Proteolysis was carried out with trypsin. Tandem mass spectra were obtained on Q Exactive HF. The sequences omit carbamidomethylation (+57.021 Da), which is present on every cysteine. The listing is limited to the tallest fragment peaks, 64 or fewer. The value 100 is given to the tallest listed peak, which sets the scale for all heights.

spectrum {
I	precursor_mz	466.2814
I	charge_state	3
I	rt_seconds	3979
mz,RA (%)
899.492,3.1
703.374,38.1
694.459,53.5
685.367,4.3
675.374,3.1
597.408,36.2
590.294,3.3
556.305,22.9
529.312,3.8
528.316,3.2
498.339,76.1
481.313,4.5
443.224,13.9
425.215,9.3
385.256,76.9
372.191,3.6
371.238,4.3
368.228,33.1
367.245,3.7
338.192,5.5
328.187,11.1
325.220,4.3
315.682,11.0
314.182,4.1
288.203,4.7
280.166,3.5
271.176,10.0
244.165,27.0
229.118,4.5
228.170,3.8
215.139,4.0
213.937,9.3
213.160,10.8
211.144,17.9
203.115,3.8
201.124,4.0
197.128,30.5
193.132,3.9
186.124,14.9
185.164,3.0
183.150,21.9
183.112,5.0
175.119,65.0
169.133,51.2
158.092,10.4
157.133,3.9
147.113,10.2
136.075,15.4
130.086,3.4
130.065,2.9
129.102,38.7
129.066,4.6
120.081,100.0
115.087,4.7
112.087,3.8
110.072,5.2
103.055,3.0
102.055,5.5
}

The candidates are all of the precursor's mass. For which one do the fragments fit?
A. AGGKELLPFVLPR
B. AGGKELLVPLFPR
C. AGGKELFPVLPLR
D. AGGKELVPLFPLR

It is C, AGGKELFPVLPLR. Match counts for b and y ions: 7 for A, 5 for B, 13 for C and 9 for D.

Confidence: 0.99
Explained peaks: 102.055 E immonium, 112.087 R-NH3 immonium, 120.081 F immonium, 129.066 b2, 158.092 a3, 169.133 internal PV-CO, 175.119 y1, 183.150 internal LP-CO, 185.164 internal VL-CO, 186.124 internal GK, 193.132 y3^2+, 197.128 internal PV, 211.144 internal LP, 213.160 internal VL, 271.176 y2-NH3, 288.203 y2, 314.182 b4, 367.245 y3-H2O, 368.228 y3-NH3, 385.256 y3, 425.215 b5-H2O, 443.224 b5, 481.313 y4-NH3, 498.339 y4, 528.316 a6, 556.305 b6, 597.408 y5, 685.367 b7-H2O, 694.459 y6, 703.374 b7, 899.492 b9